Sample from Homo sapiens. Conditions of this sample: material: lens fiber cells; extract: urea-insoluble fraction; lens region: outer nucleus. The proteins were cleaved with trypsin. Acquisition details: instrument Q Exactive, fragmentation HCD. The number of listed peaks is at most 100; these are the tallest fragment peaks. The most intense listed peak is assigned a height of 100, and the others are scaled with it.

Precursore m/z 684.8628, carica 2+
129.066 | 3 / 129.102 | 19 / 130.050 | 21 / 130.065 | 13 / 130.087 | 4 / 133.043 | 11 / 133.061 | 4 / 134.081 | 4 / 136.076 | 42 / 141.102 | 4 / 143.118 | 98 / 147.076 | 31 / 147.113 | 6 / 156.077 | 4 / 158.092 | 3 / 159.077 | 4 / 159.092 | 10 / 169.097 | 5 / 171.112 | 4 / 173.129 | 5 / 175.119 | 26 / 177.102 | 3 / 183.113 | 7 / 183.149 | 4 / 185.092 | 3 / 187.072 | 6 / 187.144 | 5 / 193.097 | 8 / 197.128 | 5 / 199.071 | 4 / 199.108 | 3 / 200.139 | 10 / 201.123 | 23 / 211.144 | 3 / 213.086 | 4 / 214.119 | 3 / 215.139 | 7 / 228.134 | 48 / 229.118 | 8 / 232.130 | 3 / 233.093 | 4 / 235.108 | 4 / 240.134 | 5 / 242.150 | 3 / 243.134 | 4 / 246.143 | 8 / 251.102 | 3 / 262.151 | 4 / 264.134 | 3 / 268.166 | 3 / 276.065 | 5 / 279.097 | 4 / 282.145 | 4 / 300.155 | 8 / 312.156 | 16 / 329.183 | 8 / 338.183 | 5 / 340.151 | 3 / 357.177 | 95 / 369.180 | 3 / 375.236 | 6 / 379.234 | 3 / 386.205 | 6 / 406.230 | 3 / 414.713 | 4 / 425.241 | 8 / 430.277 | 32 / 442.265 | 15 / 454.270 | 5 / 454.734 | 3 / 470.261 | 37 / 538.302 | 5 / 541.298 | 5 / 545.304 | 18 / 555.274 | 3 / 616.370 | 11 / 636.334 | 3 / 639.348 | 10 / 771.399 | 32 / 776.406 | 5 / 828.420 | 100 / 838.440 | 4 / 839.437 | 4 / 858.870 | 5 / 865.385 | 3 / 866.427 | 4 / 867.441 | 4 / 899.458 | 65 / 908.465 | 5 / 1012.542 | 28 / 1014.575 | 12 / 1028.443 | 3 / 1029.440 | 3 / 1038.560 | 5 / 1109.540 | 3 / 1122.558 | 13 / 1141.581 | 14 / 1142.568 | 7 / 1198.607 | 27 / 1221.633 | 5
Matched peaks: y(1) +R 175.119; y(4) +ALA 430.277; y(5) +D 545.304; y(7) +PE 771.399; y(7)^2+ 386.205; y(8) +G 828.420; y(8)^2+ 414.713; y(9) +A 899.458; y(10) +L 1012.542; y(11) +E 1141.581; y(12) +G 1198.607; b(1) +(cam)-L 171.112; b(2) +G 228.134; b(3) +E 357.177; b(4) +L 470.261; b(5) +A 541.298; y(1)-NH3 158.092; a(1) 143.118; a(2) 200.139; a(3) 329.183; a(4) 442.265; internal AG 129.066; internal GE-CO 159.077; internal GE 187.072; internal EL-CO 215.139; internal LAG 242.150; internal EL 243.134; internal GEL-H2O 282.145; internal GEL 300.155
Sequence: (cam)-LGELAGPEDALAR
Posterior probability: 90%
Molecular formula: C58H97N17O21
Calculated mass: 1367.7045 Da
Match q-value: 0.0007
Protein: Filensin (BFSP1, Q12934)
Taxon: Homo sapiens